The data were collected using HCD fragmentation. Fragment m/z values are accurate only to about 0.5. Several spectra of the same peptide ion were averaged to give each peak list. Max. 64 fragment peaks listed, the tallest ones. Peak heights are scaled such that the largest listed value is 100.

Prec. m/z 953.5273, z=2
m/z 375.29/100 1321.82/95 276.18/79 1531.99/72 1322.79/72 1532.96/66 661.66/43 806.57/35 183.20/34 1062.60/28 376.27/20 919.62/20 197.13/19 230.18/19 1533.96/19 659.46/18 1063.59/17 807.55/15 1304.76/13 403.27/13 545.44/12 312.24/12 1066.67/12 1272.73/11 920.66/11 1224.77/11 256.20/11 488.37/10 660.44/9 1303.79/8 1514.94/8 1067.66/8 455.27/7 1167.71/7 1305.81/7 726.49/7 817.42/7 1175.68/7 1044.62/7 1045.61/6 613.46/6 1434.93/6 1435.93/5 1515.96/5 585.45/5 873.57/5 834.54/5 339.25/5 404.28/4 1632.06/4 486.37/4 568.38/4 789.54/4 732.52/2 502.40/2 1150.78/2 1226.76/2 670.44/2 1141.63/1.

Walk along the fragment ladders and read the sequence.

Precursor record: m/z 953.5273 | charge 2+ | neutral mass 1905.040 Da.

y series (read from the C-terminus; start 19.018, water plus a proton):
y(n) 488.37: +469.35 = an unresolved gap
y(n) 545.44: +57.07 = G
y(n) 659.46: +114.02 = N
y(n) 806.57: +147.11 = F
y(n) 919.62: +113.05 = L/I
y(n) 1066.67: +147.05 = F
y(n) 1167.71: +101.04 = T
y(n) 1224.77: +57.06 = G
y(n) 1321.82: +97.05 = P
y(n) 1434.93: +113.11 = L/I
y(n) 1531.99: +97.06 = P
Interval from the last y ion to the full peptide (MH+): 374.06 = an unresolved gap

b ladder from the N-terminus, baseline proton = 1.007:
b2 276.18: +275.17 = a gap consistent with F + K/Q, or K/Q + M(+15.99)
b(n) 585.45: +309.27 = an unresolved gap

Between the cleavages of b 276.18 and y 1531.99, by the precursor mass: 98.88 = V

These steps get as far as [gap 275.17]VPLPGTFLFNG[gap 469.35], leaving the gaps open. Each L may be isoleucine.

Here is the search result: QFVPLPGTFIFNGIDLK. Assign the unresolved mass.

275.17: QF, 275.127 by calculation
469.35: IDLK, 469.290 by calculation
The whole peptide comes to 1905.040 Da, against 1905.040 measured.

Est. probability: 0.99
Peak annotations: 276.18 -> b2 | 375.29 -> y3 or b3 | 455.27 -> b4-NH3 | 488.37 -> y4 | 545.44 -> y5 | 568.38 -> b5-NH3 | 585.45 -> b5 | 659.46 -> y6 | 660.44 -> y6 M+1 | 661.66 -> y12 2+ | 789.54 -> y7-NH3 | 806.57 -> y7 | 807.55 -> y7 M+1 | 919.62 -> y8 | 920.66 -> y8 M+1 | 1066.67 -> y9 | 1067.66 -> y9 M+1 | 1150.78 -> y10-NH3 | 1167.71 -> y10 | 1224.77 -> y11 | 1303.79 -> y12-H2O | 1304.76 -> y12-NH3 | 1305.81 -> y12-NH3 M+1 | 1321.82 -> y12 | 1322.79 -> y12 M+1 | 1434.93 -> y13 | 1435.93 -> y13 M+1 | 1514.94 -> b14-NH3 or y14-NH3 | 1531.99 -> y14 | 1532.96 -> y14 M+1